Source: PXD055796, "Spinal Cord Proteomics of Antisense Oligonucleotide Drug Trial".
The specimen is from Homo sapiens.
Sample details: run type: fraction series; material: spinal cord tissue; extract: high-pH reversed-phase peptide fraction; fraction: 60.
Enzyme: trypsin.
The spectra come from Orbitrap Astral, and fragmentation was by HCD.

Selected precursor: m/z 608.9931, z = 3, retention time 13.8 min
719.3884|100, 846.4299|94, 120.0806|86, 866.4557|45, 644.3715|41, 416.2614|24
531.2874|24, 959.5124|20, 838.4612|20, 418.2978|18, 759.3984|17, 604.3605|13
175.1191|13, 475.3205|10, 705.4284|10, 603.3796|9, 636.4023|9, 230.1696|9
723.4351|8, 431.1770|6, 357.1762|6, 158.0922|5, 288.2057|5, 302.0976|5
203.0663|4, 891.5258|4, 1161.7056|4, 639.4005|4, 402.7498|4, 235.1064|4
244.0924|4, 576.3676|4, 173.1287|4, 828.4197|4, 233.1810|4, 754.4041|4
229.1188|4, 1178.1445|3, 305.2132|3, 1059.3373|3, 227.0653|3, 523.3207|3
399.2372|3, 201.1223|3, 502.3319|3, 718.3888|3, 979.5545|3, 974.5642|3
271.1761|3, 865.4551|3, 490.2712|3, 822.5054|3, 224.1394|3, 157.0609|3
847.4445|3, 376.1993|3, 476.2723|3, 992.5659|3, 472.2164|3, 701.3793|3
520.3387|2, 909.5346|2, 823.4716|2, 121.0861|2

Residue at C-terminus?
Residue: arginine (R).

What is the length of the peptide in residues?
Length: 13 residues.

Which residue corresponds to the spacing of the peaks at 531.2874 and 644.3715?
Gap 113.0841: leucine or isoleucine (L/I), residue mass 113.0841.

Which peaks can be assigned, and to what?
y1 +R (175.1191), y2 +L (288.2057), y3 +Q (416.2614), y4 +D (531.2874), y5 +L (644.3715), y6 +D (759.3984), y7 +S (846.4299), y8 +I (959.5124), b1 +[+304.2071]-I (418.2978), b2 +G (475.3205), b3 +E (604.3605), b4 +D (719.3884), b5 +F (866.4557), y1-NH3 (158.0922), y2-NH3 (271.1761), y3-NH3 (399.2372), y7-H2O (828.4197), b4-H2O (701.3793), a3 (576.3676), a5 (838.4612), int IS-CO (173.1287), int IS (201.1223), int SD (203.0663), int DL (229.1188), int DQ (244.0924), int GED (302.0976), int LDQ (357.1762), int SDLD (431.1770), imm F (120.0806), tag ion (305.2132)

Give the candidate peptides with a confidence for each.
[+304.2071]-IGEDFISDLDQLR
Chance of being right: 0.99

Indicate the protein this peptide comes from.
Glycogen phosphorylase, muscle form (PYGM, P11217), residues 508 to 520.

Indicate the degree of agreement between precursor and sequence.
Compared with the calculated m/z (608.9936), the error amounts to -0.8 ppm.

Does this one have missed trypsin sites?
No site was missed.